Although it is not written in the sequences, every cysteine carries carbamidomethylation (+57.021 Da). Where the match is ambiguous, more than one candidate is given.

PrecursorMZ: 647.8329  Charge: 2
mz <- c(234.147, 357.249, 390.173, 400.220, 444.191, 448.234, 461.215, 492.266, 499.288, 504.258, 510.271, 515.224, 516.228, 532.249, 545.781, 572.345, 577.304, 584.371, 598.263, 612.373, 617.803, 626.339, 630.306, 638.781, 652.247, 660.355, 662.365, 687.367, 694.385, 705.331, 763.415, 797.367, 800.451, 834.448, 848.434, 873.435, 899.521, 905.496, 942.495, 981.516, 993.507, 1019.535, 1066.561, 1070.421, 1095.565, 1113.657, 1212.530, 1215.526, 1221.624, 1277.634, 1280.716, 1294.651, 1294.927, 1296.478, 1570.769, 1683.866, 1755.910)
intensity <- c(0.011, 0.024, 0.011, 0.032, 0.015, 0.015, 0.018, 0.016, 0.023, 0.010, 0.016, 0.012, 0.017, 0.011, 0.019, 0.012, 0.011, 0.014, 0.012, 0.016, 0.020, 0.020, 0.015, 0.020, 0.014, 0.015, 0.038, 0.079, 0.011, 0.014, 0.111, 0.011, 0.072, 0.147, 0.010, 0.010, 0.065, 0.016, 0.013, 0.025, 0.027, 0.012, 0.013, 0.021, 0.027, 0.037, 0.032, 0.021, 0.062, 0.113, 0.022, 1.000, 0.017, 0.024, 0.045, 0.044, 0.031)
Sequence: AAGNFATK[hydroxyisobutyryl]CIR (prob. 90%)
Theoretical neutral mass: 1293.6500 Da | Precursor error: +1.0 ppm | Share of listed intensity explained: 55% | Bonds covered: 6 of 10 | From protein: Afadin (Afdn, Q9QZQ1) | Residues: 51-61 | Protein's organism: Mus musculus
Matched peaks: precursor 1294.651; y6 834.448; y5 763.415; y4 662.365; y8 1095.565; y7 981.516; b5 461.215; y3 448.234; b5-NH3 444.191; b6-NH3 515.224; b6 532.249; a6 504.258

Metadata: In terms of species, the sample is from Mus musculus. Sample conditions: material: kidney. Cleavage enzyme: trypsin. Tandem mass spectra were obtained on timsTOF Pro. The peak lists were processed by MaxQuant, which moves fragments of known charge to their 1+ m/z.